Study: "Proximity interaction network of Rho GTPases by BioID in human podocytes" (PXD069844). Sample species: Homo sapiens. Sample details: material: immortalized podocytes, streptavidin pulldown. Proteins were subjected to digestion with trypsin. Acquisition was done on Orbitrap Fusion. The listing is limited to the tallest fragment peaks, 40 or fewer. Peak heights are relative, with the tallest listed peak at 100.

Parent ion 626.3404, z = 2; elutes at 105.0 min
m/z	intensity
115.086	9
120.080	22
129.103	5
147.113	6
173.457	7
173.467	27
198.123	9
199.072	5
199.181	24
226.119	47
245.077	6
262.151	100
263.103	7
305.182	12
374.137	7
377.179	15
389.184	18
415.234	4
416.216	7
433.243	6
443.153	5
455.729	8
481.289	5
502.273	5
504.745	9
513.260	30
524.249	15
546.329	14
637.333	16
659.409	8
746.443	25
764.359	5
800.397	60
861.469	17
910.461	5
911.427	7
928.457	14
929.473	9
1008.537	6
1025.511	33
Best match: ILPQYIFN(+0.98)SR [very high]
Mass error: +0.3 ppm
Explained intensity: 68%
Taxon: Homo sapiens
Peak identities:
115.086	9	?
120.080	22	imm. F
129.103	5	?
147.113	6	?
173.457	7	?
173.467	27	?
198.123	9	internal PQ-CO
199.072	5	?
199.181	24	a2
226.119	47	internal PQ
245.077	6	?
262.151	100	y2
263.103	7	internal FN(+0.98)
305.182	12	?
374.137	7	?
377.179	15	y3
389.184	18	internal PQY
415.234	4	?
416.216	7	?
433.243	6	?
443.153	5	?
455.729	8	y7-H2O 2+
481.289	5	?
502.273	5	?
504.745	9	y8-NH3 2+
513.260	30	y8 2+
524.249	15	y4
546.329	14	?
637.333	16	y5
659.409	8	?
746.443	25	?
764.359	5	?
800.397	60	y6
861.469	17	?
910.461	5	?
911.427	7	y7-NH3
928.457	14	y7
929.473	9	?
1008.537	6	?
1025.511	33	y8